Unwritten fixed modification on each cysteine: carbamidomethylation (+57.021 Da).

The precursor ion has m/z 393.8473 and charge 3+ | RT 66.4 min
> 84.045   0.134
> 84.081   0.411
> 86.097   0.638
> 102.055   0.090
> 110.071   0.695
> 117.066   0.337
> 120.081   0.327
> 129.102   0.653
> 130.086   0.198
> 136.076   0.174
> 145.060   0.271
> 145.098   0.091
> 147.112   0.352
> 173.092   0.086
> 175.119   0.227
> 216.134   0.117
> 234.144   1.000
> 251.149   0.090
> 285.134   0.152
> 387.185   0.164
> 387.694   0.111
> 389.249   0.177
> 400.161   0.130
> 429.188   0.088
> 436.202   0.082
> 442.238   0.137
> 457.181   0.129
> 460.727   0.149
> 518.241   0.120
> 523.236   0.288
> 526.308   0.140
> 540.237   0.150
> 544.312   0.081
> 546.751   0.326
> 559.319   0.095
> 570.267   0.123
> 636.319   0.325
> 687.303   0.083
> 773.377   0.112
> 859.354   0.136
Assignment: SGDFHLSSDSK
Certainty: 99%
Calculated monoisotopic mass: 1178.5204 Da
Bond coverage: 9 of 10
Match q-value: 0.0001
Neutral mass: 1178.520 Da
Order taken from the database: S8-D9
Annotated peaks:
> 84.045   0.134 <?>
> 84.081   0.411 <imm. K-NH3>
> 86.097   0.638 <imm. L/I>
> 102.055   0.090 <?>
> 110.071   0.695 <imm. H>
> 117.066   0.337 <a2>
> 120.081   0.327 <imm. F>
> 129.102   0.653 <y1-H2O>
> 130.086   0.198 <y1-NH3>
> 136.076   0.174 <?>
> 145.060   0.271 <b2>
> 145.098   0.091 <?>
> 147.112   0.352 <y1>
> 173.092   0.086 <?>
> 175.119   0.227 <?>
> 216.134   0.117 <y2-H2O>
> 234.144   1.000 <y2>
> 251.149   0.090 <internal HL>
> 285.134   0.152 <internal FH>
> 387.185   0.164 <?>
> 387.694   0.111 <?>
> 389.249   0.177 <?>
> 400.161   0.130 <internal DFH>
> 429.188   0.088 <?>
> 436.202   0.082 <y4>
> 442.238   0.137 <?>
> 457.181   0.129 <internal GDFH>
> 460.727   0.149 <y8^2>
> 518.241   0.120 <y9^2>
> 523.236   0.288 <y5>
> 526.308   0.140 <?>
> 540.237   0.150 <?>
> 544.312   0.081 <?>
> 546.751   0.326 <y10^2>
> 559.319   0.095 <?>
> 570.267   0.123 <?>
> 636.319   0.325 <y6>
> 687.303   0.083 <?>
> 773.377   0.112 <y7>
> 859.354   0.136 <?>

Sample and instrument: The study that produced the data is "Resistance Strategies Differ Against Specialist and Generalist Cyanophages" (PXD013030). Digestion enzyme: trypsin. The peptide ions were fragmented by HCD; the mass spectrometer was Q Exactive.